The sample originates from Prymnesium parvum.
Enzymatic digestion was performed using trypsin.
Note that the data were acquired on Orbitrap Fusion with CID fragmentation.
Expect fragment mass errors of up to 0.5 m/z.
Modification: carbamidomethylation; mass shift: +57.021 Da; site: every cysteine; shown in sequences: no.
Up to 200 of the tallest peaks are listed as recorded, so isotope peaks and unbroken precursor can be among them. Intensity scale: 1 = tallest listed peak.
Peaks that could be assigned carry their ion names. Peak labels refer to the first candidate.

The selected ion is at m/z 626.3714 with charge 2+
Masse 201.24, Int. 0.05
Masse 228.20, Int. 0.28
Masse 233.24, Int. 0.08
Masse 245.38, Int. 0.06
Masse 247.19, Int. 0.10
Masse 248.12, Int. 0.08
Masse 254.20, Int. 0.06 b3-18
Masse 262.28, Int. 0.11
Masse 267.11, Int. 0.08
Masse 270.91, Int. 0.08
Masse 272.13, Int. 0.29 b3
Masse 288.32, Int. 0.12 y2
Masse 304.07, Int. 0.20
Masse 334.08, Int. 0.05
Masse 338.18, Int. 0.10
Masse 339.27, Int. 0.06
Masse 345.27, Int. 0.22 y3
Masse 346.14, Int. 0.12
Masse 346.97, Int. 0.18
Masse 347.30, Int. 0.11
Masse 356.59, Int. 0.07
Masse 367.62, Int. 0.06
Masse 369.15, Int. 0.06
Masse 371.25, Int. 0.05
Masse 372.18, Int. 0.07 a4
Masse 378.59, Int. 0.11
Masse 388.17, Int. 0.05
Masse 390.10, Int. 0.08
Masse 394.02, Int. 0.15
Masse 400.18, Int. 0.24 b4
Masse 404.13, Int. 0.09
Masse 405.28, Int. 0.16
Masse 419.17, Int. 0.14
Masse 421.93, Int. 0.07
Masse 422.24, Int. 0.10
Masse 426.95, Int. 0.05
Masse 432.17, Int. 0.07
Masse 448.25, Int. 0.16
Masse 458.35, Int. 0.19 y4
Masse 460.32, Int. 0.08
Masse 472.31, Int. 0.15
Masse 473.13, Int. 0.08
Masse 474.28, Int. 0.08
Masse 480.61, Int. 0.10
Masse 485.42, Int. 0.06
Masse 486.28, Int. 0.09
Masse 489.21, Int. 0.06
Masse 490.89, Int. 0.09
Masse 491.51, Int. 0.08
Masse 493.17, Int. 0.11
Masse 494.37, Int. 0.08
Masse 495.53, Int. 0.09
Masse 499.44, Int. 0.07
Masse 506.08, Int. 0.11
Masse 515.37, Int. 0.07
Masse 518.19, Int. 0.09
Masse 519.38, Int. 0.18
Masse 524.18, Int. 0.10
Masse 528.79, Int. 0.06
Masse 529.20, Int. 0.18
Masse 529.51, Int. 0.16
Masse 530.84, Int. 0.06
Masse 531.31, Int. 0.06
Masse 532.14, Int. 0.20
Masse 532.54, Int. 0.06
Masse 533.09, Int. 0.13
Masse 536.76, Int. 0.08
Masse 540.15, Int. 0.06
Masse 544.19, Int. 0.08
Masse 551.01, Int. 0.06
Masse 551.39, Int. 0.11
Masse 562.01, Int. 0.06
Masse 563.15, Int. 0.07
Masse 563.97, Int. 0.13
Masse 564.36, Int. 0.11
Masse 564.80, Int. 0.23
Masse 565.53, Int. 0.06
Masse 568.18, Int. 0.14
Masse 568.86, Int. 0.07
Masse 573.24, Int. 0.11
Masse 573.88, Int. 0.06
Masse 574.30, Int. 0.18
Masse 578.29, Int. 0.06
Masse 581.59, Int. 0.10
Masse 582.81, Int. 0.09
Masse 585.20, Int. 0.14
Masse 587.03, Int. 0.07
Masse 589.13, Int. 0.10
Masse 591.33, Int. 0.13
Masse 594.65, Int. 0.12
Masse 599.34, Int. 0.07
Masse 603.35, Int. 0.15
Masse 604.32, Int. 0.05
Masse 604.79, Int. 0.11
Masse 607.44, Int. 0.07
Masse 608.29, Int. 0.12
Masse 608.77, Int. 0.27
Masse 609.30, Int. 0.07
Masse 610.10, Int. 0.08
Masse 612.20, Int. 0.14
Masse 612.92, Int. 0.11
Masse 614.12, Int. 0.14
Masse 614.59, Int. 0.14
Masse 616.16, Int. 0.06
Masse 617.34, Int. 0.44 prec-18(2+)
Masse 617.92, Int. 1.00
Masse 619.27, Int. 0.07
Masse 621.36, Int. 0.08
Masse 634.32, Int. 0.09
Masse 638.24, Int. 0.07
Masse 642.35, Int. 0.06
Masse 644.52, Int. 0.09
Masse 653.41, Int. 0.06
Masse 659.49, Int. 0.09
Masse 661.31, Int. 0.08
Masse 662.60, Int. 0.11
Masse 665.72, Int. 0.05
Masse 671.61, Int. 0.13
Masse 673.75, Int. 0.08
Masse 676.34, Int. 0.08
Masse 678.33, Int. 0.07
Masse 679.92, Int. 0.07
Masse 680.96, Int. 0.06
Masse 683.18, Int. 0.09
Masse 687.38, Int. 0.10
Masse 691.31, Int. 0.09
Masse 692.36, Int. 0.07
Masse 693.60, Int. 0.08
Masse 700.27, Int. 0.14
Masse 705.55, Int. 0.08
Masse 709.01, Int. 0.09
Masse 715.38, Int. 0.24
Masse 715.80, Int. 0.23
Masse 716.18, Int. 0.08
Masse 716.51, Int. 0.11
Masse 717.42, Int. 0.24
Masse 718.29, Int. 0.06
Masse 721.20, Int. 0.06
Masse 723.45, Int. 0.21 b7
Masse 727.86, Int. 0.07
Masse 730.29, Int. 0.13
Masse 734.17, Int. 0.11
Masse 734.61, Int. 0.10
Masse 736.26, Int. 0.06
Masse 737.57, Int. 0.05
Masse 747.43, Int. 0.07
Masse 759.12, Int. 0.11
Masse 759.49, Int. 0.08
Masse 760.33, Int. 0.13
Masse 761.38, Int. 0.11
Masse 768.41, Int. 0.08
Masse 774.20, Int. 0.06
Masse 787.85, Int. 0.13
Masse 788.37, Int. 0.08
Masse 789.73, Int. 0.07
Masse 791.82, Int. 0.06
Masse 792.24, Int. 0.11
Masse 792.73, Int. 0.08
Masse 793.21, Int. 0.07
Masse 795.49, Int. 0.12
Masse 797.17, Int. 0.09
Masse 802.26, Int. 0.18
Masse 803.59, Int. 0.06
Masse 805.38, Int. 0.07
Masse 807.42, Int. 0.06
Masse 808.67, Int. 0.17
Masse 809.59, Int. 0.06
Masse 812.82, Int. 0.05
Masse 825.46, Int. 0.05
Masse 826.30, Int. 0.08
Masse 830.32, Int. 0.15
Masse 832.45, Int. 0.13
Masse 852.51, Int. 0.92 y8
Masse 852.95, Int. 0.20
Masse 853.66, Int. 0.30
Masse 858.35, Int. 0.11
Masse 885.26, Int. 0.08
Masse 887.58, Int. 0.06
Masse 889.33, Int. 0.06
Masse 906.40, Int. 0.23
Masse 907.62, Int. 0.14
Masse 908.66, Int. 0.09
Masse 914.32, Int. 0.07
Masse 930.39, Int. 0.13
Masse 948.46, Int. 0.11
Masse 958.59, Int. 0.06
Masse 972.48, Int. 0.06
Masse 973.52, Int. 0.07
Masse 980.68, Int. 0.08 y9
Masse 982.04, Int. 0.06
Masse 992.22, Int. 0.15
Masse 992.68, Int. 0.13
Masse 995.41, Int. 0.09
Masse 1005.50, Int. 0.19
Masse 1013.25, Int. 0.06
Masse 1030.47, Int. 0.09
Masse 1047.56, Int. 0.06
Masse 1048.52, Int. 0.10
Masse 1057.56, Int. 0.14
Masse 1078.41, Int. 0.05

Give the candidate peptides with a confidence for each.
GDVQPLLALGLR
Estimated confidence: 98%
Lower-ranked matches: none found

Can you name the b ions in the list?
b3, b4 and b7.

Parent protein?
Erythromycin biosynthesis protein CIII-like C-terminal domain-containing protein (AB1Y20_020626, A0AB34JVQ3), residues 16 to 27.